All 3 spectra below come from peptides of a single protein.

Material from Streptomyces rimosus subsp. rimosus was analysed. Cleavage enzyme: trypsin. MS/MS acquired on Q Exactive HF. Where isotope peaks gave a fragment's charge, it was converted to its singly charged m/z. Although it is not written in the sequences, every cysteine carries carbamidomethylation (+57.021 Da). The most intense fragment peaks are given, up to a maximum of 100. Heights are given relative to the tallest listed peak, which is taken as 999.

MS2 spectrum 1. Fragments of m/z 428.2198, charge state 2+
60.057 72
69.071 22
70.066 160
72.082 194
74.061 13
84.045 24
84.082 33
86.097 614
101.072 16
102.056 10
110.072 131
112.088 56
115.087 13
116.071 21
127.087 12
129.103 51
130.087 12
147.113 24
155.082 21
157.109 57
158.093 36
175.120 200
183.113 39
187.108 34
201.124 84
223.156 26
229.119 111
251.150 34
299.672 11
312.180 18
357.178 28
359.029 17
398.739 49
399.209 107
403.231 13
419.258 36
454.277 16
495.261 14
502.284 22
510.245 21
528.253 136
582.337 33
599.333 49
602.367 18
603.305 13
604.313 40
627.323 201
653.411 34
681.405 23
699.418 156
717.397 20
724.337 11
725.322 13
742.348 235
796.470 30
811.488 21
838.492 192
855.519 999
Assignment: IDVESHR
Certainty: 99%
Competing matches: none
Fragment annotation: {"72.082": "imm V", "84.045": "imm E-H2O", "86.097": "imm L/I", "102.056": "imm E", "110.072": "imm H", "112.088": "imm R-NH3", "157.109": "y1-H2O", "158.093": "y1-NH3", "175.120": "y1", "201.124": "a2", "229.119": "b2", "312.180": "y2", "399.209": "y3", "510.245": "y4-H2O", "528.253": "y4", "627.323": "y5", "724.337": "y6-H2O", "725.322": "y6-NH3", "742.348": "y6"}

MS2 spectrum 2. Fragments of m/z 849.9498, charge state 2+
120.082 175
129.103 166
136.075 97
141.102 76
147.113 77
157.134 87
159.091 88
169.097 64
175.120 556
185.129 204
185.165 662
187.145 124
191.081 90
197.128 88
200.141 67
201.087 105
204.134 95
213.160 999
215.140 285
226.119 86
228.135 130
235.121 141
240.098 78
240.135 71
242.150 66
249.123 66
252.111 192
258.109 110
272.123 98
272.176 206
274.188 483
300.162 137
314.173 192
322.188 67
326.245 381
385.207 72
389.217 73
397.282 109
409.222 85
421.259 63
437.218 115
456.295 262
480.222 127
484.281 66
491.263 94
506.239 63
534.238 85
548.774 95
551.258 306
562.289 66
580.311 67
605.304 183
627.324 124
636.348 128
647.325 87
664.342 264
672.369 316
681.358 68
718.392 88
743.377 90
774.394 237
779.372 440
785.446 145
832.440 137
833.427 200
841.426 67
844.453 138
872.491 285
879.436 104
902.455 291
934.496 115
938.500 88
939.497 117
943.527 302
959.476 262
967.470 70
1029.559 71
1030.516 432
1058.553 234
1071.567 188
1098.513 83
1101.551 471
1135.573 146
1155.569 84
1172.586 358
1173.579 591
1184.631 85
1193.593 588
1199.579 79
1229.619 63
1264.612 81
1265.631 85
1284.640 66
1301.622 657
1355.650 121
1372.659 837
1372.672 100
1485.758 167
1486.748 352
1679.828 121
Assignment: VLLAEDDASISEPLAR
Certainty: 99%
Competing matches: none
Fragment annotation: {"175.120": "y1", "185.165": "a2", "213.160": "b2", "314.173": "int(LAE)", "326.245": "b3", "397.282": "b4", "456.295": "y4", "672.369": "y6", "872.491": "y8", "943.527": "y9", "1058.553": "y10", "1155.569": "y11-H2O", "1173.579": "y11", "1355.650": "y13-H2O", "1486.748": "y14"}

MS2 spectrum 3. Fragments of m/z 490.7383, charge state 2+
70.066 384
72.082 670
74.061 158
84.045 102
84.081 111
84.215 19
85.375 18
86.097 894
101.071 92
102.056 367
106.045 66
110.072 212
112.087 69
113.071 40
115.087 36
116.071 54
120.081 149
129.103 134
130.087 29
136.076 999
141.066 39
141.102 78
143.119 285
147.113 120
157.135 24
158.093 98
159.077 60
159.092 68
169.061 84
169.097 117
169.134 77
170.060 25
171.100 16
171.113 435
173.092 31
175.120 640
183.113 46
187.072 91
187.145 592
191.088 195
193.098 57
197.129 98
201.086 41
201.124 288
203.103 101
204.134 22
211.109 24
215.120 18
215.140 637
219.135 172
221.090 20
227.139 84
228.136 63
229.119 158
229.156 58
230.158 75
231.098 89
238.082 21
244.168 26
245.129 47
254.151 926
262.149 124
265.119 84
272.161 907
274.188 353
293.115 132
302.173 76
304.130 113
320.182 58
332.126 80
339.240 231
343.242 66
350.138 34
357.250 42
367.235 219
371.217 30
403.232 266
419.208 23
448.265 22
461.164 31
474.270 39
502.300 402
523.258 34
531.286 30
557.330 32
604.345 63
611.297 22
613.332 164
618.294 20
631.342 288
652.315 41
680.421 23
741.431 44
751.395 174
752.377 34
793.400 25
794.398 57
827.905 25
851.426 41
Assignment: EGYEVEVR
Certainty: 99%
Competing matches: none
Fragment annotation: {"72.082": "imm V", "84.045": "imm E-H2O", "102.056": "a1", "112.087": "imm R-NH3", "136.076": "imm Y", "158.093": "y1-NH3", "159.077": "a2", "169.061": "b2-H2O", "175.120": "y1", "187.072": "b2", "274.188": "y2", "332.126": "b3-H2O", "350.138": "b3", "403.232": "y3", "461.164": "b4-H2O", "502.300": "y4", "613.332": "y5-H2O", "631.342": "y5", "794.398": "y6", "851.426": "y7"}

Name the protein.
Sensory transduction protein regX3 (regX2, A0ABY3Z6H5).

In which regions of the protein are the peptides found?
VLLAEDDASISEPLAR (4-19), EGYEVEVR (24-31), IDVESHR (136-142).

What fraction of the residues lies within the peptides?
Together they cover 31 out of 226 residues (14%).